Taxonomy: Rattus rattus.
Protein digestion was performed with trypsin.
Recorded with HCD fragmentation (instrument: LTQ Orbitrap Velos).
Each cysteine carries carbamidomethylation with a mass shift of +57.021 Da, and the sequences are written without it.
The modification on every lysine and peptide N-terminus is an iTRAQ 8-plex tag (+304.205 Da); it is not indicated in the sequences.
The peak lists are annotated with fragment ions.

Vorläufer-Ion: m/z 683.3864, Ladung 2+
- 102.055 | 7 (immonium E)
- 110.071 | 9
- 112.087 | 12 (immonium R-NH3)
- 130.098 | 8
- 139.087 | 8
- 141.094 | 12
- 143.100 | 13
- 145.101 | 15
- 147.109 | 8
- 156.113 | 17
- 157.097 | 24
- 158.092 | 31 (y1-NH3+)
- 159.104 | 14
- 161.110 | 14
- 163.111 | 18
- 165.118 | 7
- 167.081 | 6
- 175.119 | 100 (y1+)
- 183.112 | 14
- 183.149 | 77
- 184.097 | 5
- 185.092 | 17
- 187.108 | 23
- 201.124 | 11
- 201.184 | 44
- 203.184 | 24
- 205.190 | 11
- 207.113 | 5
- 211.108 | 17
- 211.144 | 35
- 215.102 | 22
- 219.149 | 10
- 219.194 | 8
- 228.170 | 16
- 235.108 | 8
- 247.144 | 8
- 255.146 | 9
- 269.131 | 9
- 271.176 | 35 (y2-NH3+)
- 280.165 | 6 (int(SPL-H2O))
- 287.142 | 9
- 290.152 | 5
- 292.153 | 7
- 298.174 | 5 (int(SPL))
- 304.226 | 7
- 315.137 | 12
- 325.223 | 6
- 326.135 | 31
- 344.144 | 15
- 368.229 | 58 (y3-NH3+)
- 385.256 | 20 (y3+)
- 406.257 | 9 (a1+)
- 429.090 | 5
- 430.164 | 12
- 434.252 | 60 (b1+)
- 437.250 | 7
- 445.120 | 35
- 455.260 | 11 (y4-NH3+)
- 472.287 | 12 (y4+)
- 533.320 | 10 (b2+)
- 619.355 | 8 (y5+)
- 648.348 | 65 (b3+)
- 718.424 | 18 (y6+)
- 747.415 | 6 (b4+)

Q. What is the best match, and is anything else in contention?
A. EVDVFSPLR
How sure: confident